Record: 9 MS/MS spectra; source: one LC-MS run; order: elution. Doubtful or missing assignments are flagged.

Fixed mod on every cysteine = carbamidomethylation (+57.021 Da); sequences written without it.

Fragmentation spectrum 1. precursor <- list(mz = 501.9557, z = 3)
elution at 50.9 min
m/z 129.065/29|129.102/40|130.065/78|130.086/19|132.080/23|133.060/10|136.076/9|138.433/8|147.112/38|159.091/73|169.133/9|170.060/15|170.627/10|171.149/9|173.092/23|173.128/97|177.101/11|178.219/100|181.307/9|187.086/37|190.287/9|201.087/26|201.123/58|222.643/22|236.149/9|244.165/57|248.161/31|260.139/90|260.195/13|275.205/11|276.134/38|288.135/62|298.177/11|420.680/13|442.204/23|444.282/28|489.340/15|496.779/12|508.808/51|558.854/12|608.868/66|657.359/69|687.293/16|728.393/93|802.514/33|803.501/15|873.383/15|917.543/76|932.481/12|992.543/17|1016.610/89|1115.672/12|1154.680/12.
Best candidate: TWTVVDAK[GG]TLKK
Confidence: near certain
Theoretical neutral mass: 1502.8457 Da
Precursor neutral mass: 1502.845 Da
Residues whose order the peaks leave open: T1-W2, A7-K8, T9-L10
Peak identities: 129.102: y1-18, 130.086: y1-17, 147.112: y1, 159.091: Imm-W, 260.139: a2, 275.205: y2, 288.135: b2, 489.340: y4, 508.808: y8^2, 608.868: y10^2, 802.514: y6, 917.543: y7, 1016.610: y8, 1115.672: y9

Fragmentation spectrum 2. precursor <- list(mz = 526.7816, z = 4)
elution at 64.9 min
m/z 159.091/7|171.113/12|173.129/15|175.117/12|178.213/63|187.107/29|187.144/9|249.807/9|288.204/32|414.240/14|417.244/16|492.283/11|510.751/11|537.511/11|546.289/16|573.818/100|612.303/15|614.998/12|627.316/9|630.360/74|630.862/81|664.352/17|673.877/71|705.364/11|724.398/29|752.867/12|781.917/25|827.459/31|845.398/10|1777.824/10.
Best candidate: LGEK[GG]DTSLYRPALEELR
Confidence: near certain
Theoretical neutral mass: 2103.0960 Da
Precursor neutral mass: 2103.097 Da
Residues whose order the peaks leave open: E3-K4, P11-L13
Peak identities: 171.113: b2, 175.117: y1, 288.204: y2, 414.240: y7^2, 417.244: y3, 492.283: y8^2, 546.289: y4, 573.818: y9^2, 630.360: y10^2, 630.862: y10^2 M+1, 664.352: y16^3, 673.877: y11^2, 724.398: y12^2, 781.917: y13^2, 827.459: y7, 845.398: b7

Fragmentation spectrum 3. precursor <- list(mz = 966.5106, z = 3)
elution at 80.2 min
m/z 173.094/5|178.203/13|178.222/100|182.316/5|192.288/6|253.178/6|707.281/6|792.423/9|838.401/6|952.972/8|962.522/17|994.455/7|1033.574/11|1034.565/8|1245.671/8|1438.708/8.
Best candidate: VAIHEAMEQQTISIAK[GG]AGITTTLNSR
Confidence: toss-up
Precursor neutral mass: 2896.510 Da
Peak identities: 792.423: y7, 962.522: y9, 1033.574: y10, 1438.708: b13

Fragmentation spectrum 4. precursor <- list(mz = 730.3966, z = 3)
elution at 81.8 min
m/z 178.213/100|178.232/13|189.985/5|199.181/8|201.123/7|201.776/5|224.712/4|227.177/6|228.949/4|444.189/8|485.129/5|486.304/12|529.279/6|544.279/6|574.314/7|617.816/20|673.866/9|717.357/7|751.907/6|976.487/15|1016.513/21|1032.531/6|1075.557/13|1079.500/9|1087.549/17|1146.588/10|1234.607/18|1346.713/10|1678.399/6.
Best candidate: FGANAILGVSLAVCK[GG]AGAVEK
Confidence: very likely
Theoretical neutral mass: 2188.1674 Da
Precursor neutral mass: 2188.168 Da
Residues whose order the peaks leave open: F1-L7, G8-V9, S10-L11, C14-K15, A16-K21
Peak identities: 444.189: b5-17, 529.279: y9-18^2, 574.314: y6, 673.866: y12^2, 751.907: y14^2, 976.487: y8, 1075.557: y9, 1146.588: y10, 1346.713: y12

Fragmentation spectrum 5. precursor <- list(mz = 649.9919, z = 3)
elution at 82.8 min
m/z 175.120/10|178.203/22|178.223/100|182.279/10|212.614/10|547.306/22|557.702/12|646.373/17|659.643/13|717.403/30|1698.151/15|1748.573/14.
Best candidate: [Gln->pyro-Glu]-QLDFNSSK[GG]DVAVMQLR
Confidence: very likely
Theoretical neutral mass: 1946.9520 Da
Precursor neutral mass: 1946.954 Da
Residues whose order the peaks leave open: Q1-V10, M13-L15
Peak identities: 175.120: y1, 547.306: y4, 646.373: y5, 717.403: y6

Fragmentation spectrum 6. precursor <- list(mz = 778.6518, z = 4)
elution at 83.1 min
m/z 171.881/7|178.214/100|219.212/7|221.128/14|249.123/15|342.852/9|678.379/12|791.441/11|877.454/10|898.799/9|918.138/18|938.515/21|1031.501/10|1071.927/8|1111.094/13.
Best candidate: TFIGPGGNM[Oxidation]PGYLRPETAQGIFLNFK[GG]R
Confidence: toss-up
Precursor neutral mass: 3110.578 Da
Peak identities: 221.128: a2, 249.123: b2, 791.441: y5, 938.515: y6, 1111.094: y18^2

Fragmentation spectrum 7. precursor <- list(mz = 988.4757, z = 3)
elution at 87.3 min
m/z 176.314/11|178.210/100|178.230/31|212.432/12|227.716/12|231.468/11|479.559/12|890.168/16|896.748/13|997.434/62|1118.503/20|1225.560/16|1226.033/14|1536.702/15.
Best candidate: SSILLDVK[GG]PWDDETDMAKLEECVR
Confidence: toss-up
Precursor neutral mass: 2962.405 Da
Peak identities: 997.434: y16^2, 1118.503: y17^2, 1225.560: y19^2

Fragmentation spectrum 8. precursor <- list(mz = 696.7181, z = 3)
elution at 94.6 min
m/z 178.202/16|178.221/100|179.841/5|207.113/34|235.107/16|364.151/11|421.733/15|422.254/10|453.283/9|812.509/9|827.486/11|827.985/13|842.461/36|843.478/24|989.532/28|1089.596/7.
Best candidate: SFEAPIK[GG]LVFPQDLLEK
Confidence: very likely
Theoretical neutral mass: 2087.1303 Da
Precursor neutral mass: 2087.132 Da
Residues whose order the peaks leave open: S1-F2, P5-V9, P11-K17
Peak identities: 207.113: a2, 235.107: b2, 364.151: b3, 421.733: y7^2, 453.283: internal PIK[GG], 812.509: internal PIK[GG]LVF, 827.486: y13^2, 827.985: y13^2 M+1, 842.461: y7, 989.532: y8

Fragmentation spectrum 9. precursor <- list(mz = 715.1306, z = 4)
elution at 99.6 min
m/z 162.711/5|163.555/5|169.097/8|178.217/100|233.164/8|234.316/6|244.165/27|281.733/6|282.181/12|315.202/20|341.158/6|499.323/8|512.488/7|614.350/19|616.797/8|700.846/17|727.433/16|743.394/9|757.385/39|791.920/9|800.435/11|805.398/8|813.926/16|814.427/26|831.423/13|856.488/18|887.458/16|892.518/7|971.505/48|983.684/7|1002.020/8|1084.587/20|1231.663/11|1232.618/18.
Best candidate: K[GG]AFEEAEKNAPAIIFIDELDAIAPK
Confidence: toss-up
Close rivals: KAFEEAEK[GG]NAPAIIFIDELDAIAPK (toss-up)
These differ only in where the modification sits.
Precursor neutral mass: 2856.493 Da
Peak identities (first sequence): 169.097: internal AP, 244.165: y2, 282.181: internal PAI, 315.202: y3, 499.323: y5, 614.350: y6, 616.797: b10^2, 700.846: b12^2, 727.433: y7, 757.385: b13^2, 813.926: b14^2, 814.427: b14^2 M+1, 887.458: b15^2, 971.505: y9, 1084.587: y10, 1231.663: y11

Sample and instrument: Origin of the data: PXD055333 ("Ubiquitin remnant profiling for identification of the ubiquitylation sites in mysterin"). Material from Homo sapiens was analysed. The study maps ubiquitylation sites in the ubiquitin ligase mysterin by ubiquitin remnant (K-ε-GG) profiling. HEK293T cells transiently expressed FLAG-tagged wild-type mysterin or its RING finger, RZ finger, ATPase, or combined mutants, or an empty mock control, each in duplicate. Enzyme used for proteolysis: trypsin. Instrument: Orbitrap Fusion Lumos, HCD.